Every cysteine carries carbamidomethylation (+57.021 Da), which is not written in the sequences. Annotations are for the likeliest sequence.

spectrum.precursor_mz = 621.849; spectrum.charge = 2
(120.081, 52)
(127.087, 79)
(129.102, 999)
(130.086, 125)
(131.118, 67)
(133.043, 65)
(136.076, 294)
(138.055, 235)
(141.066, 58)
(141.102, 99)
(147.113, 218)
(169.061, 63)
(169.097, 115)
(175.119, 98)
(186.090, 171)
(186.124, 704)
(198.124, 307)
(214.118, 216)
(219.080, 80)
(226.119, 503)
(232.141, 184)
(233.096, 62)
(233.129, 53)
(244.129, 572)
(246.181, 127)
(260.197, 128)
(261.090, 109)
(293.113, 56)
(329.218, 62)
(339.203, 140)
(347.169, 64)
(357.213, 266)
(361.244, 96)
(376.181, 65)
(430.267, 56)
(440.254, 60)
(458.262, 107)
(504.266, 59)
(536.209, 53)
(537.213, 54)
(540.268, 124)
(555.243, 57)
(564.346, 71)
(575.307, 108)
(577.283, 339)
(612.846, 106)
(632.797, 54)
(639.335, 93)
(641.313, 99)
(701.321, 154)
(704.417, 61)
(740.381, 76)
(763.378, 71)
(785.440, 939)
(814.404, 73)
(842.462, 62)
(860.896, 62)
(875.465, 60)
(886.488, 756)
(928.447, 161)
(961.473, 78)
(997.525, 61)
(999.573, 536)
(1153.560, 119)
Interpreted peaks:
147.113: y1 +K
246.181: y2 +V
504.266: y4 +EE
575.307: y5 +A
785.440: y7 +PL
886.488: y8 +T
999.573: y9 +I
244.129: b2 +N(+0.98)K
357.213: b3 +I
458.262: b4 +T
997.525: b9
129.102: y1-H2O
130.086: y1-NH3
226.119: b2-H2O
339.203: b3-H2O
440.254: b4-H2O
329.218: a3
430.267: a4
612.846: precursor-H2O^2+
540.268: internal PLAEE
639.335: internal PLAEEV
Proposed peptide: N(+0.98)KITPLAEEVK
Probability correct: 0.99
Theoretical neutral mass: 1241.6867 Da
Intensity explained: 54%
Cleavages seen: 7 of 10
Protein's organism: Dicentrarchus labrax
Measured neutral mass: 1241.683 Da

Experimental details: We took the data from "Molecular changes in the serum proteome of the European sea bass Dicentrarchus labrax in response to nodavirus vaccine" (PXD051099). The specimen is from Dicentrarchus labrax. Experimental condition: material: blood serum. The digestion used trypsin. MS instrument: Orbitrap Exploris 480.